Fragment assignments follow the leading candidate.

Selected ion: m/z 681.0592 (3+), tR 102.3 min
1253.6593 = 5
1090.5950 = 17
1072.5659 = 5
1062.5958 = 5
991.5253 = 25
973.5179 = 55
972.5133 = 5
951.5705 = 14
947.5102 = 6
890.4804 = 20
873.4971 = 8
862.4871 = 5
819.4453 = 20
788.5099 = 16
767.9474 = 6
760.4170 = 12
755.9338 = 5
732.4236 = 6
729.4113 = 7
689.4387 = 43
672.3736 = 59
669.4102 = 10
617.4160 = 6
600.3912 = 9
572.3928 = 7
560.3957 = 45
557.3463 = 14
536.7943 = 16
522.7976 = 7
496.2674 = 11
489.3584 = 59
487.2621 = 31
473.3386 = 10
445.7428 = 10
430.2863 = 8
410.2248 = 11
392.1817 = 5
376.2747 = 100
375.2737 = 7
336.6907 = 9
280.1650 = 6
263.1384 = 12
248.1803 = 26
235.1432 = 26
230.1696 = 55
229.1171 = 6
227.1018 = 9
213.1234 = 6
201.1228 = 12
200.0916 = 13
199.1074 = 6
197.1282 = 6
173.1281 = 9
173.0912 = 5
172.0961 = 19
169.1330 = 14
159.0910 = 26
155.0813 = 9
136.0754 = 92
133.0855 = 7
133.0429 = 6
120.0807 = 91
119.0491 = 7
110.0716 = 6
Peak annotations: 376.2747 = y1, 489.3584 = y2, 560.3957 = y3, 689.4387 = y4, 788.5099 = y5, 951.5705 = y6, 557.3463 = b2, 672.3736 = b3, 336.6907 = b3++, 819.4453 = b4, 410.2248 = b4++, 890.4804 = b5, 445.7428 = b5++, 991.5253 = b6, 496.2674 = b6++, 1090.5950 = b7, 1253.6593 = b8, 973.5179 = b6-H2O, 487.2621 = b6-H2O++, 536.7943 = b7-H2O++, 862.4871 = a5, 1062.5958 = a7, 155.0813 = int. AT-H2O, 173.0912 = int. AT, 173.1281 = int. TV-CO, 201.1228 = int. TV, 229.1171 = int. VE, 235.1432 = int. VY-CO, 263.1384 = int. VY, 392.1817 = int. YVE, 120.0807 = imm. F, 136.0754 = imm. Y, 230.1696 = tag ion
Potential peptides:
1. [TMT6plex]-VK[Succinyl]DFATVYVEAIK[TMT6plex]: high, 90%
Monoisotopic mass: 2040.1549 Da; Precursor error: +0.4 ppm; Matched intensity: 76%; Bonds covered: 11 of 12; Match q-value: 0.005; Source protein: Apolipoprotein A-I (APOA1, P15497); Location: 34-46; Species: Bos taurus; Stretches of unproven order: V1-K2

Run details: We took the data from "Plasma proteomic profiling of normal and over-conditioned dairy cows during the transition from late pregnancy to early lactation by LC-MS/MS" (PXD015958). Sample species: Bos taurus. The sample: strain: Holstein; material: blood plasma. Proteins were subjected to digestion with trypsin. The instrument in this experiment was Q Exactive Plus.